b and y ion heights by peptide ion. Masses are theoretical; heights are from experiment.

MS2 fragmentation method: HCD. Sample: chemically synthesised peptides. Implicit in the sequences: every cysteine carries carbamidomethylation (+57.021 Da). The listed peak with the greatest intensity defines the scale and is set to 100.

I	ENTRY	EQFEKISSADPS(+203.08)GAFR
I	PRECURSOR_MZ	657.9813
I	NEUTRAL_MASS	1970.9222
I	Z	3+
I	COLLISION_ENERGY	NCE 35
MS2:
1135.53 ... 18 <b10+>
837.41 ... 26 <y6+>
775.40 ... 50 <b6+>
662.31 ... 8 <b5+>
534.22 ... 18 <b4+>
450.25 ... 22 <y4+>
405.18 ... 30 <b3+>
322.19 ... 7 <y2+>
258.11 ... 100 <b2+>
175.12 ... 27 <y1+>

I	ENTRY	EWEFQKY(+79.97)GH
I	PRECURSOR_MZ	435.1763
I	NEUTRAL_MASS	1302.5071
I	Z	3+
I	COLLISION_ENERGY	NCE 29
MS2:
988.39 ... 2 <y7+>
859.35 ... 7 <y6+>
712.28 ... 6 <y5+>
587.74 ... 9 <y8++>
584.22 ... 68 <y4+>
494.70 ... 53 <y7++>
456.13 ... 50 <y3+>
445.17 ... 1 <b3+>
430.18 ... 100 <y6++>
356.64 ... 14 <y5++>
316.13 ... 5 <b2+>
292.62 ... 16 <y4++>
213.10 ... 13 <y2+>
156.08 ... 42 <y1+>

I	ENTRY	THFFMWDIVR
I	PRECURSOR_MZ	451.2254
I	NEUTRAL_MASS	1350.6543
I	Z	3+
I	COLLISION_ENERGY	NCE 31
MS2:
965.40 ... 3 <b7+>
688.38 ... 39 <y5+>
664.29 ... 21 <b5+>
533.25 ... 46 <b4+>
502.30 ... 100 <y4+>
387.27 ... 50 <y3+>
386.18 ... 58 <b3+>
274.19 ... 29 <y2+>
239.11 ... 34 <b2+>
194.14 ... 2 <y3++>
175.12 ... 22 <y1+>

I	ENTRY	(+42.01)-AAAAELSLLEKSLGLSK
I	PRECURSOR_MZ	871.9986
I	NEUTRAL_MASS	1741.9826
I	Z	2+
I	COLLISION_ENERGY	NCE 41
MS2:
1487.87 ... 1 <y14+>
1416.83 ... 2 <y13+>
1287.79 ... 3 <y12+>
1174.70 ... 7 <y11+>
1087.67 ... 5 <y10+>
974.59 ... 9 <y9+>
861.50 ... 6 <y8+>
732.46 ... 9 <y7+>
656.33 ... 4 <b7+>
604.37 ... 14 <y6+>
587.86 ... 1 <y11++>
569.29 ... 5 <b6+>
517.33 ... 6 <y5+>
456.21 ... 25 <b5+>
404.25 ... 12 <y4+>
347.23 ... 2 <y3+>
327.17 ... 61 <b4+>
256.13 ... 100 <b3+>
234.14 ... 15 <y2+>
185.09 ... 57 <b2+>
147.11 ... 5 <y1+>

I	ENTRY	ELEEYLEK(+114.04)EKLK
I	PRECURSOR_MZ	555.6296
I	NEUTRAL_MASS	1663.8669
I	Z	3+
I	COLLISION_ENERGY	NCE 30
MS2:
1164.66 ... 5 <y8+>
1001.60 ... 15 <y7+>
888.51 ... 28 <y6+>
777.37 ... 9 <b6+>
768.42 ... 11 <y11++>
759.47 ... 20 <y5+>
711.88 ... 100 <y10++>
664.28 ... 2 <b5+>
647.36 ... 68 <y9++>
582.83 ... 88 <y8++>
517.33 ... 10 <y4+>
501.30 ... 57 <y7++>
444.76 ... 20 <y6++>
388.29 ... 10 <y3+>
380.24 ... 9 <y5++>
260.20 ... 14 <y2+>
243.13 ... 13 <b2+>
147.11 ... 19 <y1+>

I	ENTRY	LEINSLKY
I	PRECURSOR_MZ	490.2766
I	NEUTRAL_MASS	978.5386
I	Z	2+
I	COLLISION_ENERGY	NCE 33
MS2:
866.46 ... 25 <y7+>
737.42 ... 57 <y6+>
624.34 ... 33 <y5+>
557.29 ... 6 <b5+>
510.29 ... 19 <y4+>
470.26 ... 2 <b4+>
423.26 ... 11 <y3+>
369.21 ... 1 <y6++>
356.22 ... 4 <b3+>
310.18 ... 65 <y2+>
243.13 ... 100 <b2+>
182.08 ... 17 <y1+>

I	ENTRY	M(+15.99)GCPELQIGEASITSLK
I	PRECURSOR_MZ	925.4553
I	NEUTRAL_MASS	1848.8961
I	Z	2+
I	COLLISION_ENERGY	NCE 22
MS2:
1702.87 ... 1 <y16+>
1645.85 ... 1 <y15+>
1503.68 ... 3 <b14+>
1485.82 ... 96 <y14+>
1402.63 ... 3 <b13+>
1388.76 ... 4 <y13+>
1289.55 ... 3 <b12+>
1259.72 ... 18 <y12+>
1202.52 ... 5 <b11+>
1146.64 ... 37 <y11+>
1131.48 ... 6 <b10+>
1018.58 ... 34 <y10+>
1002.44 ... 5 <b9+>
945.42 ... 38 <b8+>
905.49 ... 71 <y9+>
851.94 ... 2 <y16++>
848.47 ... 6 <y8+>
832.33 ... 24 <b7+>
823.43 ... 31 <y15++>
743.41 ... 30 <y14++>
719.43 ... 12 <y7+>
704.27 ... 25 <b6+>
648.39 ... 10 <y6+>
591.19 ... 15 <b5+>
561.36 ... 4 <y5+>
448.28 ... 15 <y4+>
365.09 ... 100 <b3+>
347.23 ... 10 <y3+>
260.20 ... 3 <y2+>
205.06 ... 5 <b2+>
147.11 ... 5 <y1+>

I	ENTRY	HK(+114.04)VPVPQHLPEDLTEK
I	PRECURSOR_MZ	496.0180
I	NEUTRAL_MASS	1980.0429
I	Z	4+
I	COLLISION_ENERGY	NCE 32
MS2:
1081.55 ... 29 <y9+>
944.49 ... 28 <y8+>
900.51 ... 3 <b7+>
831.41 ... 100 <y7+>
751.90 ... 2 <y13++>
746.39 ... 4 <b12++>
734.36 ... 8 <y6+>
675.39 ... 11 <b5+>
653.84 ... 82 <y11++>
605.31 ... 20 <y5+>
576.33 ... 5 <b4+>
575.83 ... 3 <b9++>
569.31 ... 1 <b14+++>
541.28 ... 32 <y9++>
519.29 ... 6 <b8++>
490.29 ... 15 <y4+>
479.27 ... 43 <b3+>
450.76 ... 1 <b7++>
436.23 ... 11 <y11+++>
416.21 ... 21 <y7++>
386.73 ... 2 <b6++>
380.20 ... 16 <b2+>
377.20 ... 16 <y3+>
361.19 ... 3 <y9+++>
338.20 ... 16 <b5++>
288.67 ... 39 <b4++>
276.16 ... 9 <y2+>
240.14 ... 10 <b3++>
190.61 ... 1 <b2++>
147.11 ... 17 <y1+>

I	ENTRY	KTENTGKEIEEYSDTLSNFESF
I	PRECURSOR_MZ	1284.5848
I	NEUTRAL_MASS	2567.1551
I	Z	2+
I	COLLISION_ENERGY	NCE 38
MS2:
1259.61 ... 24 <b11+>
1130.57 ... 24 <b10+>
1001.53 ... 58 <b9+>
888.44 ... 58 <b8+>
863.39 ... 15 <b15++>
843.39 ... 8 <y7+>
812.87 ... 27 <b14++>
759.40 ... 61 <b7+>
755.36 ... 15 <b13++>
711.84 ... 16 <b12++>
631.30 ... 42 <b6+>
630.31 ... 23 <b11++>
574.28 ... 31 <b5+>
473.24 ... 32 <b4+>
382.16 ... 10 <y3+>
359.19 ... 29 <b3+>
253.12 ... 79 <y2+>
230.15 ... 26 <b2+>
166.09 ... 100 <y1+>

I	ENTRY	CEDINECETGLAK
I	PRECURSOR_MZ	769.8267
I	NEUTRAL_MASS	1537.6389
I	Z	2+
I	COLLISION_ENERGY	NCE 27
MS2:
1378.62 ... 4 <y12+>
1321.50 ... 2 <b11+>
1249.57 ... 61 <y11+>
1208.42 ... 2 <b10+>
1134.55 ... 24 <y10+>
1021.46 ... 100 <y9+>
907.42 ... 34 <y8+>
778.38 ... 36 <y7+>
632.23 ... 6 <b5+>
618.35 ... 10 <y6+>
518.19 ... 17 <b4+>
489.30 ... 17 <y5+>
405.11 ... 96 <b3+>
388.26 ... 14 <y4+>
331.23 ... 4 <y3+>
290.08 ... 41 <b2+>
218.15 ... 18 <y2+>
147.11 ... 8 <y1+>

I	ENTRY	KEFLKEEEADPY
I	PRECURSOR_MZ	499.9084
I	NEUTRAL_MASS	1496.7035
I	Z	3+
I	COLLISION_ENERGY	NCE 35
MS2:
1219.58 ... 4 <b10+>
1104.56 ... 8 <b9+>
1033.52 ... 5 <b8+>
904.48 ... 5 <b7+>
775.43 ... 3 <b6+>
658.82 ... 4 <b11++>
646.39 ... 6 <b5+>
610.30 ... 54 <b10++>
552.78 ... 21 <b9++>
518.30 ... 29 <b4+>
517.26 ... 11 <b8++>
452.74 ... 5 <b7++>
405.21 ... 11 <b3+>
394.16 ... 2 <y3+>
279.13 ... 100 <y2+>
258.14 ... 15 <b2+>
182.08 ... 51 <y1+>

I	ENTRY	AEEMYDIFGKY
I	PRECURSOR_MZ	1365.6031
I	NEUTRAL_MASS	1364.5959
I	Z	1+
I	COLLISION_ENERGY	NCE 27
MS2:
1184.53 ... 17 <b10+>
1165.52 ... 14 <y9+>
1056.43 ... 16 <b9+>
1036.48 ... 19 <y8+>
999.41 ... 36 <b8+>
905.44 ... 24 <y7+>
852.34 ... 63 <b7+>
742.38 ... 35 <y6+>
739.26 ... 100 <b6+>
627.35 ... 52 <y5+>
624.23 ... 15 <b5+>
514.27 ... 71 <y4+>
461.17 ... 28 <b4+>
367.20 ... 17 <y3+>
330.13 ... 31 <b3+>
310.18 ... 9 <y2+>
201.09 ... 8 <b2+>